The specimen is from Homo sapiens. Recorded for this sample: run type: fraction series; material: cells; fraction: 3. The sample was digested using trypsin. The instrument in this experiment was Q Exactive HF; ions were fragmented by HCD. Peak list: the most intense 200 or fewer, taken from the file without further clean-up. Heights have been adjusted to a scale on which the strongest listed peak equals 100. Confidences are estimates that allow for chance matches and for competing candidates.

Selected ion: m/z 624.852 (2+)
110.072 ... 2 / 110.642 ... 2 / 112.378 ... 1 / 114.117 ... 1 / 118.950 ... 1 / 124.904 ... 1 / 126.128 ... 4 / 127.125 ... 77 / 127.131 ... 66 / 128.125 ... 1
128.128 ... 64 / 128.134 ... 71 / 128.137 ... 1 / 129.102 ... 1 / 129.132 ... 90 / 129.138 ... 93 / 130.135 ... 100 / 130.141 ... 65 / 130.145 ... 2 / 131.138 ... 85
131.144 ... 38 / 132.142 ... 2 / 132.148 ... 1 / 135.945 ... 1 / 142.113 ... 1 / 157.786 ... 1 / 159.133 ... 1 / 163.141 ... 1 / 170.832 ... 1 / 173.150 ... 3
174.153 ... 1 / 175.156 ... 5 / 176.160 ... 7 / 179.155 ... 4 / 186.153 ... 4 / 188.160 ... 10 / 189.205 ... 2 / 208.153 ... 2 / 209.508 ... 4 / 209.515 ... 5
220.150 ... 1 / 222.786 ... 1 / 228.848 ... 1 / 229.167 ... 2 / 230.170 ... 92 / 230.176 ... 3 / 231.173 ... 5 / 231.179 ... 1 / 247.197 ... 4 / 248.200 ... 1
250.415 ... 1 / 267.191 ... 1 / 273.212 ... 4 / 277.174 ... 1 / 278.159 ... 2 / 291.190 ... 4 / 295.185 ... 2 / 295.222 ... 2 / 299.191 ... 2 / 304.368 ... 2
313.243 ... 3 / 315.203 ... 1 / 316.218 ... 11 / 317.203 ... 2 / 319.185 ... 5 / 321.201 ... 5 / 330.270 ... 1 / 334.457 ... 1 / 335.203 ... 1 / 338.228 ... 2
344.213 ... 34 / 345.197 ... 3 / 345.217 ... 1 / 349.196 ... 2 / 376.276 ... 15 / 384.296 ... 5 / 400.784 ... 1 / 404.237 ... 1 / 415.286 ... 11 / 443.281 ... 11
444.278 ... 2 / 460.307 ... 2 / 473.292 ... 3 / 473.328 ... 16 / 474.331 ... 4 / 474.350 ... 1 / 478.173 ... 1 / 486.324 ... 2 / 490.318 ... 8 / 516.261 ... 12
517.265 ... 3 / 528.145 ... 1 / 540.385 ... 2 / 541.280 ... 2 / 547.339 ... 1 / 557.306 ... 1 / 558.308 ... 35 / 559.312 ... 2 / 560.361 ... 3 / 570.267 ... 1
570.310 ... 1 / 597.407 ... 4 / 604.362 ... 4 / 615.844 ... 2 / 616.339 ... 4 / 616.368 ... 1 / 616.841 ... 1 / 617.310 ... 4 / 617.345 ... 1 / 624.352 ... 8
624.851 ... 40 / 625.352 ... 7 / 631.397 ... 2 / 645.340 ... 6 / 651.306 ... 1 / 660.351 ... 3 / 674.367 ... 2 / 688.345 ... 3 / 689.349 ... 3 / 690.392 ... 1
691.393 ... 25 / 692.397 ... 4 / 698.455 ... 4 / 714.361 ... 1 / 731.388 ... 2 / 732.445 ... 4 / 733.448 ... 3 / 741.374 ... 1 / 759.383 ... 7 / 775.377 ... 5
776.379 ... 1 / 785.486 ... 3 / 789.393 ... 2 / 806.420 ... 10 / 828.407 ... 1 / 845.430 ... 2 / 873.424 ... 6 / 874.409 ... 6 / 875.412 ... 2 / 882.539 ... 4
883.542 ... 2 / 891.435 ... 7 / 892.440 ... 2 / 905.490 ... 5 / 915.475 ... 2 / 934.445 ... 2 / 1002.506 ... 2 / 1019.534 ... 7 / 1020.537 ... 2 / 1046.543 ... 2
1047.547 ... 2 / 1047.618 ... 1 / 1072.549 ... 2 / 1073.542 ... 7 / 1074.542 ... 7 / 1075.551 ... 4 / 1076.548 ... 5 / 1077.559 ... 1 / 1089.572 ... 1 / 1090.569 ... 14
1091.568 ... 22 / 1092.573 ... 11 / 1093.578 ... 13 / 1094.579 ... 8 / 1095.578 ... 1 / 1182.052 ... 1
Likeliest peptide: [TMT6plex]-NVDSNNK[TMT6plex]
Conf.: firm, 99%
Modified residues: a TMT 6/10/11-plex tag on the N-terminus and a TMT 6/10/11-plex tag on K7; Bonds covered: 6 of 6; Species: Homo sapiens; Observed mass: 1247.689 Da; Order taken from the database: none
Labelled peaks: 376.276 y1, 490.318 y2, 604.362 y3, 691.393 y4, 806.420 y5, 905.490 y6, 344.213 b1, 443.281 b2, 558.308 b3, 645.340 b4, 759.383 b5, 873.424 b6, 473.292 y2-17, 674.367 y4-17, 789.393 y5-17, 541.280 b3-17, 741.374 b5-18, 316.218 a1, 415.286 a2, 617.345 a4, 731.388 a5, 845.430 a6, 615.844 prec-18^2, 616.339 prec-17^2, 624.851 prec^2, 230.170 intact tag, 126.128 reporter ion, 127.125 reporter ion, 127.131 reporter ion, 128.125 reporter ion, 128.128 reporter ion, 128.134 reporter ion, 128.137 reporter ion, 129.132 reporter ion, 129.138 reporter ion, 130.135 reporter ion, 130.141 reporter ion, 130.145 reporter ion, 131.138 reporter ion, 131.144 reporter ion, 132.142 reporter ion iso1, 132.148 reporter ion iso1, 231.173 intact tag iso1, 345.217 b1 iso1, 559.312 b3 iso1, 616.841 prec-17^2 iso1, 625.352 prec^2 iso1, 692.397 y4 iso1
Probable second peptide in the scan: [TMT6plex]-NGDTASPK[TMT6plex] [z=2] - 473.328 y2, 516.261 b3, 560.361 y3, 617.310 b4, 631.397 y4, 688.345 b5, 732.445 y5, 775.377 b6